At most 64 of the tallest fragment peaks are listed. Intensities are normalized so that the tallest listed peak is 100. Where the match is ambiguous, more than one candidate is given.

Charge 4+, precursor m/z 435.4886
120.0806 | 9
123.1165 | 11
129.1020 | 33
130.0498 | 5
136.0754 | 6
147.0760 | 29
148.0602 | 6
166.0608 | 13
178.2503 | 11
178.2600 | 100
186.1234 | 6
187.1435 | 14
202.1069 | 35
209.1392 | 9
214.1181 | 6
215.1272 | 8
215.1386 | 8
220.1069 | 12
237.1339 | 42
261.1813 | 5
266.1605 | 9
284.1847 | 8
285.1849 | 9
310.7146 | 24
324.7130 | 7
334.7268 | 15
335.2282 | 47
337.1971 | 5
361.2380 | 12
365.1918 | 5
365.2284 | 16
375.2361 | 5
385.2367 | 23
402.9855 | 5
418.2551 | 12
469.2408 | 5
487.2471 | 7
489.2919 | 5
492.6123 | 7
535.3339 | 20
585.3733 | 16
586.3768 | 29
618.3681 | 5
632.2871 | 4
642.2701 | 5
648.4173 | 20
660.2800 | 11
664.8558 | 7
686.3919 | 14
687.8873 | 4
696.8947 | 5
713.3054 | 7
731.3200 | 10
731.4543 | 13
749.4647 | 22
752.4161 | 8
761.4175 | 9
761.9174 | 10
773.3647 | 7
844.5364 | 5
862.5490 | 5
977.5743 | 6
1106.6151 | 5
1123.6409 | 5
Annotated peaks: 147.0760 is y2 +AG, 237.1339 is b2 +VH, 365.2284 is b3 +K, 535.3339 is b5 +AV, 648.4173 is b6 +L, 324.7130 is b6²⁺, 749.4647 is b7 +T, 375.2361 is b7²⁺, 862.5490 is b8 +I, 977.5743 is b9 +D, 489.2919 is b9²⁺, 1106.6151 is b10 +E, 696.8947 is b13²⁺ +KGT, 761.4175 is b14²⁺ +E, 418.2551 is b4-H2O, 731.4543 is b7-H2O, 844.5364 is b8-H2O, 687.8873 is b13-H2O²⁺, 752.4161 is b14-H2O²⁺, 209.1392 is a2, 337.1971 is internal HKA, 761.9174 is b14²⁺ M+1
Ranked matches:
#1 VHKAVLTIDEKGTEAAG | 0.99
Modified residues: none | Chemical formula: C75H127N21O26 | Mass error: -0.5 ppm | Bonds covered: 11 of 16 | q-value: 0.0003 | From protein: Alpha-1-antitrypsin (SERPINA1, P01009) | Measured neutral mass: 1737.925 Da | Order not fixed by the main ion series: V1-H2, A4-V5, K11-T13, A16-G17

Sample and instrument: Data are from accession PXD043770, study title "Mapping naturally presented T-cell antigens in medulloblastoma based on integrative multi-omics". The sample derives from Homo sapiens. Immunopeptidomics atlas of medulloblastoma: HLA class I and class II peptides were immunoprecipitated from tumors of patients and sequenced by LC-MS/MS to find tumor-associated antigens, compared against a benign immunopeptidome database and integrated with transcriptomic and epigenetic data. Each tumor gives HLA class I and, for some, class II eluates, often with repeated injections. The workflow contained no protease digestion step. Precursors were fragmented using HCD; instrument: Orbitrap Fusion Lumos.